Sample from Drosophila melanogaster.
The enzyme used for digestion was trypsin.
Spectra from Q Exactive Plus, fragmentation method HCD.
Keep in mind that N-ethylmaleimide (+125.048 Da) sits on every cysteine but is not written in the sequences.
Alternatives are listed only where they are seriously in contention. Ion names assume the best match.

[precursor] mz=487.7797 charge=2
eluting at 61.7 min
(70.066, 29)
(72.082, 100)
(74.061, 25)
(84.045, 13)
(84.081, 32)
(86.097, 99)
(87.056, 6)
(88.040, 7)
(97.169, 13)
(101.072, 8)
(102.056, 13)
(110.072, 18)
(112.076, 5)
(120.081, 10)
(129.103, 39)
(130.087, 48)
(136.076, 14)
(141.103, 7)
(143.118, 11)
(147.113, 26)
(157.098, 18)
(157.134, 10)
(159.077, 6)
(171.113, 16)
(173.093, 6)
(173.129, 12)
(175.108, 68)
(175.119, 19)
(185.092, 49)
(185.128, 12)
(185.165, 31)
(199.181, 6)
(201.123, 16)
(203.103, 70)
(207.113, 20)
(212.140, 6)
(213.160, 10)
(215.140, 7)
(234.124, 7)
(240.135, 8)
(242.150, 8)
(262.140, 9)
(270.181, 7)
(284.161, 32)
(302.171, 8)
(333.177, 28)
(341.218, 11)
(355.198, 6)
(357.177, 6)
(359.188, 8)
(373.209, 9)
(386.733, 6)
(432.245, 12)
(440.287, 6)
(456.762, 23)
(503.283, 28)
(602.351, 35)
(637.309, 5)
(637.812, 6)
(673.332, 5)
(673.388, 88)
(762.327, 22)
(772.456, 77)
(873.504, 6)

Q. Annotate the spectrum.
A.
mz,ion
147.113,y1
262.140,y2
333.177,y3
432.245,y4
503.283,y5
602.351,y6
673.388,y7
772.456,y8
386.733,y8 2+
873.504,y9
203.103,b2
302.171,b3
373.209,b4
129.103,y1-H2O
130.087,y1-NH3
185.092,b2-H2O
284.161,b3-H2O
355.198,b4-H2O
74.061,a1
175.108,a2
143.118,VA-CO internal
171.113,VA internal
173.129,TV-CO internal
201.123,TV internal
242.150,AVA internal
270.181,VAV internal
341.218,VAVA internal
357.177,AVAD internal
72.082,immonium V
84.081,immonium K-NH3
88.040,immonium D

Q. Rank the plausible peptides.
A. TTVAVAVADK
Certainty: 99%

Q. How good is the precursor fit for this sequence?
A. The m/z calculates to 487.7795, so the error is +0.4 ppm.